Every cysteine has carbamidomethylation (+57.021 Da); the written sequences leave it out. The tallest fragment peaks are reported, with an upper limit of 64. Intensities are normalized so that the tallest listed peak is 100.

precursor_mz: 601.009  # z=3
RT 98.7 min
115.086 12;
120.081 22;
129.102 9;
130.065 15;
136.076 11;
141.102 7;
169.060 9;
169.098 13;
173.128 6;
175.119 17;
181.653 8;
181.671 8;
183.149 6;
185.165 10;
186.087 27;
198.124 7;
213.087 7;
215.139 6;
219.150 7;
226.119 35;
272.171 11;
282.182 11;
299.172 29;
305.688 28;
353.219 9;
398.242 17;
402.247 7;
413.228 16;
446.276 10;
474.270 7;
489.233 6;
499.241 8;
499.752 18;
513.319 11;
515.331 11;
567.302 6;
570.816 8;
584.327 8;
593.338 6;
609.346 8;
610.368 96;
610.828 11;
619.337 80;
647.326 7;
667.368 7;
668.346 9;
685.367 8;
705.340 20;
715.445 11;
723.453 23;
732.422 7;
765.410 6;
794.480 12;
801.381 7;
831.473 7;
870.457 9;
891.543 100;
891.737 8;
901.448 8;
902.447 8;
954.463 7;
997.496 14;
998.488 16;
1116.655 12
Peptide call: ANLVWTPQPALPPQLR
Confidence: 99%
PTMs: none
Elemental formula: C84H133N23O21
Explained intensity: 49%
Cleavages seen: 9 of 15
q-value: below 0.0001
Protein: DUF3145 domain-containing protein (Rv2256c, O53530)
Taxon: Mycobacterium tuberculosis
Precursor neutral mass: 1800.005 Da
Fragment ions: 175.12 [y1], 513.32 [y4], 610.37 [y5], 305.69 [y5^2], 723.45 [y6], 891.54 [y8], 446.28 [y8^2], 1116.66 [y10], 186.09 [b2], 299.17 [b3], 398.24 [b4], 685.37 [b6], 593.34 [y5-17], 169.06 [b2-17], 668.35 [b6-17], 141.10 [internal PA-28], 169.10 [internal PA], 198.12 [internal PQ-28], 226.12 [internal PQ], 282.18 [internal PAL]

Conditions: The sample is from Mycobacterium tuberculosis H37Rv. Enzymatic digestion was performed using trypsin. Data acquired on Orbitrap Eclipse.